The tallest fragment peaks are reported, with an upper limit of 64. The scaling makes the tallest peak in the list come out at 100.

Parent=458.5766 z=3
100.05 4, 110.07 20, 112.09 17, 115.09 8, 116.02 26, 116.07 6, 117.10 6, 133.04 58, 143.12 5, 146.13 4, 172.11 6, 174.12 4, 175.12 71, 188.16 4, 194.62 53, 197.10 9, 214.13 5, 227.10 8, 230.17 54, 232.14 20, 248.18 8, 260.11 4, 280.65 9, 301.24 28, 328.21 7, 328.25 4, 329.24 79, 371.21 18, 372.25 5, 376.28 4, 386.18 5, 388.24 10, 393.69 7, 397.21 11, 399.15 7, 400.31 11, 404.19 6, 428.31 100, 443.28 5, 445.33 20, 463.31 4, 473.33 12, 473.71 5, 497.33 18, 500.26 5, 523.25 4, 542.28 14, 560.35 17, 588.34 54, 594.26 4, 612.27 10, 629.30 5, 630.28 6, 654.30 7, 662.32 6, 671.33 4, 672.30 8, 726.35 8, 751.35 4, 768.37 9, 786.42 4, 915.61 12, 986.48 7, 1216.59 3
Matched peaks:
mz,ion
175.12,y1
388.24,y3
194.62,y3++
280.65,y5++
393.69,y7++
473.71,y8++
523.25,y9++
329.24,b1
428.31,b2
588.34,b3
986.48,b7
371.21,y3-NH3
542.28,y5-H2O
671.33,y6-H2O
672.30,y6-NH3
768.37,y7-H2O
301.24,a1
400.31,a2
560.35,a3
214.13,internal-GR
227.10,internal-PE
260.11,internal-VC(cam)
386.18,internal-GDGR
399.15,internal-PEGD
612.27,internal-PEGDGR
112.09,R-NH3 immonium
133.04,C(cam) immonium
230.17,tag ion
Proposed sequence: (tmt)-VVC(cam)PEGDGRR, probability 0.99
Bond coverage: 6 of 9
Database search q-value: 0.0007
Protein: Protease 1 (P15636)
Species: Achromobacter lyticus
Precursor neutral mass: 1372.708 Da

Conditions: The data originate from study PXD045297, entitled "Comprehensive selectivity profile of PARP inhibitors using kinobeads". The material is from Homo sapiens. Sample details: material: lysate mix of HEK293, K-562, HepG2 cells and placenta; method: kinobeads pull-down, TMT labelled. Digest: trypsin.